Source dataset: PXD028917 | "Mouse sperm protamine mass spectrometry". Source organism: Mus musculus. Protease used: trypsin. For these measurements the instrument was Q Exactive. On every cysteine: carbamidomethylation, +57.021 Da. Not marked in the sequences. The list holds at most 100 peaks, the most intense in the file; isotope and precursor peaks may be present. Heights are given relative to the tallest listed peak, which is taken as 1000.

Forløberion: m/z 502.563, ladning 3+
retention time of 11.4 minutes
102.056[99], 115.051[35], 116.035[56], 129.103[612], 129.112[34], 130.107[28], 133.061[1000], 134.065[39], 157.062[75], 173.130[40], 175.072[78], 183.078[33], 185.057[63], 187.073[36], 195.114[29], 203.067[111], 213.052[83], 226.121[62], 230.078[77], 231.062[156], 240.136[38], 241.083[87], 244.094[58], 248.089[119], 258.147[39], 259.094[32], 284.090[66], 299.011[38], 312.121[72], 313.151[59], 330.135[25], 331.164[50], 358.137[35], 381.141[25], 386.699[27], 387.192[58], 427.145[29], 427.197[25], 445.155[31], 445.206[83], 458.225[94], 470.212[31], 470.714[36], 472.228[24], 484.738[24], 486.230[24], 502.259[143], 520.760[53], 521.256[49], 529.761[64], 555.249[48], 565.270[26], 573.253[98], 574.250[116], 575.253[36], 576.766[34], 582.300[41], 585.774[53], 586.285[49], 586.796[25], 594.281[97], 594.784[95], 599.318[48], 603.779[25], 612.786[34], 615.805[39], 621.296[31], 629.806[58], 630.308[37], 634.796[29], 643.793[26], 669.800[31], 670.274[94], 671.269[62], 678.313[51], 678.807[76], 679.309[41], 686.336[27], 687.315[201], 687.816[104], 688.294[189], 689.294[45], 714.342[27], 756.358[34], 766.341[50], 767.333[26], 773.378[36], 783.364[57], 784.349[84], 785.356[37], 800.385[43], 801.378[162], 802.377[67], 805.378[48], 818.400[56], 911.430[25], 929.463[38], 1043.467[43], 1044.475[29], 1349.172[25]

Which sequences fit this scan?
SDKNENLKEEADN
Conf.: firm, 99%

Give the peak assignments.
102.056 (E immonium), 115.051 (y1-18), 116.035 (y1-17), 133.061 (y1), 134.065 (y1+i), 175.072 (a2), 185.057 (b2-18), 187.073 (int AD), 203.067 (b2), 230.078 (y2-18), 231.062 (y2-17), 240.136 (int KE-18), 241.083 (int EE-18), 244.094 (int NE), 248.089 (y2), 258.147 (int KE), 259.094 (int EE), 313.151 (b3-18), 331.164 (b3), 358.137 (int NEN), 387.192 (int KEE), 427.197 (b4-18), 445.206 (b4), 458.225 (int KEEA), 486.230 (int KNEN), 520.760 (b9-18^2), 529.761 (b9^2), 574.250 (b5), 575.253 (b5+i), 585.774 (b10-17^2), 594.281 (b10^2), 594.784 (b10^2+i), 621.296 (b11-17^2), 629.806 (b11^2), 630.308 (b11^2+i), 643.793 (y11-17^2), 670.274 (b6-18), 671.269 (b6-17), 678.313 (b12-18^2), 678.807 (b12-17^2), 679.309 (b12-17^2+i), 687.315 (b12^2), 687.816 (b12^2+i), 688.294 (b6), 689.294 (b6+i), 773.378 (a7), 783.364 (b7-18), 784.349 (b7-17), 785.356 (b7-17+i), 800.385 (y7-18), 801.378 (b7), 802.377 (b7+i), 818.400 (y7), 929.463 (b8), 1043.467 (y9-18), 1044.475 (y9-18+i)

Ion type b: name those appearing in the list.
b2, b3, b4, b5, b6, b7, b8, b9, b10, b11 and b12.